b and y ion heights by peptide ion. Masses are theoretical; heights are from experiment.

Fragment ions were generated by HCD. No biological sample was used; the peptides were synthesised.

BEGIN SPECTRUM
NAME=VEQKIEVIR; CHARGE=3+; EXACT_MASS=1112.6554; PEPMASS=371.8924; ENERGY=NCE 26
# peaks
175.1190 (22) [y1] 229.1183 (19) [b2] 288.2030 (22) [y2]
357.1768 (3) [b3] 379.2502 (30) [y6(2+)] 387.2714 (44) [y3]
443.2794 (9) [y7(2+)] 507.8008 (26) [y8(2+)] 516.3140 (97) [y4]
598.3559 (1) [b5] 629.3981 (100) [y5] 727.3985 (2) [b6]
757.4930 (43) [y6]
END SPECTRUM

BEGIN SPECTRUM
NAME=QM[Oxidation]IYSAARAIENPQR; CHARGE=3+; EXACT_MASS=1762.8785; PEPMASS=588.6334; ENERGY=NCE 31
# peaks
175.1190 (6) [y1] 200.6188 (1) [y3(2+)] 276.1013 (8) [b2]
400.2303 (4) [y3] 492.2727 (3) [y8(2+)] 514.2732 (10) [y4]
527.7913 (10) [y9(2+)] 561.2922 (31) [b10(2+)] 563.3098 (19) [y10(2+)]
606.8258 (78) [y11(2+)] 643.3158 (6) [y5] 688.3575 (100) [y12(2+)]
744.8995 (83) [y13(2+)] 756.3999 (1) [y6] 818.4172 (4) [y14(2+)]
827.4370 (3) [y7]
END SPECTRUM

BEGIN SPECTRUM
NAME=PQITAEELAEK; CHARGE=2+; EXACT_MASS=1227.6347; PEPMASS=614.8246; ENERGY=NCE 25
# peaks
147.1128 (10) [y1] 226.1186 (100) [b2] 276.1554 (6) [y2]
339.2027 (40) [b3] 347.1925 (6) [y3] 440.2504 (7) [b4]
445.7269 (2) [y8(2+)] 460.2766 (5) [y4] 511.2875 (4) [b5]
566.2982 (8) [y10(2+)] 589.3192 (7) [y5] 640.3301 (2) [b6]
718.3618 (10) [y6] 769.3727 (6) [b7] 789.3989 (19) [y7]
882.4567 (4) [b8] 890.4465 (55) [y8] 953.4938 (4) [b9]
1003.5306 (73) [y9] 1082.5364 (3) [b10] 1131.5892 (10) [y10]
END SPECTRUM

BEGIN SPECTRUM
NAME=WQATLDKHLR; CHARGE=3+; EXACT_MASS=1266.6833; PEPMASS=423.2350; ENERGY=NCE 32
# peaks
175.1190 (100) [y1] 213.1346 (17) [y3(2+)] 277.1821 (19) [y4(2+)]
288.2030 (57) [y2] 315.1452 (6) [b2] 334.6956 (16) [y5(2+)]
391.2376 (30) [y6(2+)] 425.2619 (97) [y3] 441.7614 (34) [y7(2+)]
477.2800 (29) [y8(2+)] 541.3093 (7) [y9(2+)] 553.3569 (59) [y4]
668.3839 (67) [y5] 781.4679 (32) [y6] 882.5156 (22) [y7]
END SPECTRUM

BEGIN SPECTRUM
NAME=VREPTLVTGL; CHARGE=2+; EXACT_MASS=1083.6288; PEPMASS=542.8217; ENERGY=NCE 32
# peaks
132.1019 (38) [y1] 189.1234 (53) [y2] 290.1711 (41) [y3]
292.1635 (2) [b5(2+)] 348.7056 (4) [b6(2+)] 385.2194 (7) [b3]
389.2395 (2) [y4] 398.2398 (3) [b7(2+)] 448.7636 (7) [b8(2+)]
477.2744 (4) [b9(2+)] 583.3198 (21) [b5] 696.4039 (100) [b6]
795.4723 (92) [b7] 896.5200 (30) [b8] 953.5414 (23) [b9]
END SPECTRUM